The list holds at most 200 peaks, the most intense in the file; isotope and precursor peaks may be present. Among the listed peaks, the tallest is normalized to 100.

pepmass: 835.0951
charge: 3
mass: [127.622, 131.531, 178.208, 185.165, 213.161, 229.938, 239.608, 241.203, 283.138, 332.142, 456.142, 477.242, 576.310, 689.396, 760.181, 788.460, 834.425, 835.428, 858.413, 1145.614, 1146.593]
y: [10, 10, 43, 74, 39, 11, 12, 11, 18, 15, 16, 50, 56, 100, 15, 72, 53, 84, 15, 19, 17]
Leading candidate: VLEDADMNKKDVDEIVLVGGSTR, high, 90%
Calculated monoisotopic mass: 2502.2636 Da; Precursor mass error: -0.0 ppm; Intensity explained: 58%; Bonds covered: 6 of 22; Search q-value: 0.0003; Measured neutral mass: 2502.263 Da; Order taken from the database: V1-L2, E3-V12, D13-I15, G19-R23
Marked peaks: y5 477.24, y6 576.31, y7 689.40, y8 788.46, y11 1145.61, b2 213.16, b15^2 858.41, a2 185.17

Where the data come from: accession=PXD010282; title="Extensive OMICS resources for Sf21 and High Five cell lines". Species in the dataset: Spodoptera frugiperda and Trichoplusia ni. The sample: strain: High Five; material: cells; extract: tryptic peptides, high pH reversed-phase prefractionated; method: MaxQuant Andromeda peak list, HCD FTMS. Proteolysis: trypsin. Fragments with a clear isotope pattern were recalculated as singly charged ions.